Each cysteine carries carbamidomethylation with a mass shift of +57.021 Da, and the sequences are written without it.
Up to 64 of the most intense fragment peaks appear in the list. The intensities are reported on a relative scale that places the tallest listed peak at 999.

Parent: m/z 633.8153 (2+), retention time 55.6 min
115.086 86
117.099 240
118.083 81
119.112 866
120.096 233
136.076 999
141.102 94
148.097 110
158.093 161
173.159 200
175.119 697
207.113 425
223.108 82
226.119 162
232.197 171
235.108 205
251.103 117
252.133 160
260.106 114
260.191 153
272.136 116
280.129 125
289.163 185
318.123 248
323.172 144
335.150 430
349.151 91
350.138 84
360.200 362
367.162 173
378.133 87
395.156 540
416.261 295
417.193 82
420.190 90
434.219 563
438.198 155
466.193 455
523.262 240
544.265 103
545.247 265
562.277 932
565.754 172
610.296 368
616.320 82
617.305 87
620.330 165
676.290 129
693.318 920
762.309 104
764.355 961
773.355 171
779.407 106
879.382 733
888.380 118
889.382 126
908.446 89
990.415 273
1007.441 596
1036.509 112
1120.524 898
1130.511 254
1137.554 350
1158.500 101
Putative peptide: (me2+4)-NLQDAMQVCR, probability 0.90
PTMs: a deuterated dimethyl label on the N-terminus
Chemical formula: C50H83[2H]4N17O17S2
Calculated monoisotopic mass: 1265.6158 Da
Mass error: +0.2 ppm
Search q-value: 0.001
Protein match: T-complex protein 1 subunit gamma (Cct3, P80318)
Organism: Mus musculus
Measured neutral mass: 1265.616 Da
Order taken from the database: none
Ions assigned: 119.112 a1, 158.093 y1-NH3, 175.119 y1, 232.197 a2, 260.106 int. MQ, 260.191 b2, 318.123 y2-NH3, 335.150 y2, 417.193 y3-NH3, 434.219 y3, 544.265 y4-H2O, 545.247 y4-NH3, 562.277 y4, 676.290 y5-NH3, 693.318 y5, 764.355 y6, 879.382 y7, 990.415 y8-NH3, 1007.441 y8, 1120.524 y9

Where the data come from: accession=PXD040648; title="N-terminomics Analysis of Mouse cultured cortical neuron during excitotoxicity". The sample derives from Mus musculus. Recorded for this sample: strain: C57BL/6; material: primary cortical neurons (embryonic, 7 days in vitro); medium: neurobasal medium with B27; extract: N-terminal peptide enrichment (TAILS); fraction: fraction 1. Peptides were produced with trypsin as the protease. Mass spectrometer: LTQ Orbitrap. Fragmentation method: HCD.